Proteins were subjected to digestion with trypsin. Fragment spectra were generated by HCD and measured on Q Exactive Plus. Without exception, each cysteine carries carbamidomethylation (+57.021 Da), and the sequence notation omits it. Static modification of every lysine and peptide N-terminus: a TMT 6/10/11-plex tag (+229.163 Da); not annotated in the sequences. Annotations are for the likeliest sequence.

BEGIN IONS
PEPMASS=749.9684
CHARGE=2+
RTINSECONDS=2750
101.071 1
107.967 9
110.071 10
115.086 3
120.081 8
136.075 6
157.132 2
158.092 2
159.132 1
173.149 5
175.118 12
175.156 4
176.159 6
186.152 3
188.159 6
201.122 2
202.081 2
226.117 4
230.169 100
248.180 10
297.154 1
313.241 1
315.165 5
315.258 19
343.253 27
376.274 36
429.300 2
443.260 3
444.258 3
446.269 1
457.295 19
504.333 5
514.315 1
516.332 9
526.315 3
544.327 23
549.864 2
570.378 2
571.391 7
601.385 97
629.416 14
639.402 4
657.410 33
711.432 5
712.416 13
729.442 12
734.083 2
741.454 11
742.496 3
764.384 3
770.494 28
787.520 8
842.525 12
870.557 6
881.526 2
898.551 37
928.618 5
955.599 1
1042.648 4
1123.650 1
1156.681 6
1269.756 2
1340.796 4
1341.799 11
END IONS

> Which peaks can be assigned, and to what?
376.274,y1
504.333,y2
601.385,y3
729.442,y4
842.525,y5
1042.648,y7
1156.681,y8
343.253,b1
457.295,b2
544.327,b3
657.410,b4
770.494,b5
898.551,b6
711.432,y4-H2O
712.416,y4-NH3
526.315,b3-H2O
639.402,b4-H2O
881.526,b6-NH3
315.258,a1
429.300,a2
516.332,a3
629.416,a4
742.496,a5
870.557,a6
741.454,p-NH3++
201.122,internal-SL
202.081,internal-NS
226.117,internal-QP
297.154,internal-NSL-H2O
315.165,internal-NSL
101.071,Q immonium
230.169,whole tag

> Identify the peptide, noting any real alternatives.
LNSLLQPQK - 99%

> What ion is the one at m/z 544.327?
The ion at m/z 544.327 is b3, corresponding to the first 3 residues (LNS), charge 1+.

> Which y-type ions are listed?
y1, y2, y3, y4, y5, y7 and y8.

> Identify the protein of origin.
Autophagy-related protein 2 homolog B (Atg2b, Q80XK6), residues 691 to 699.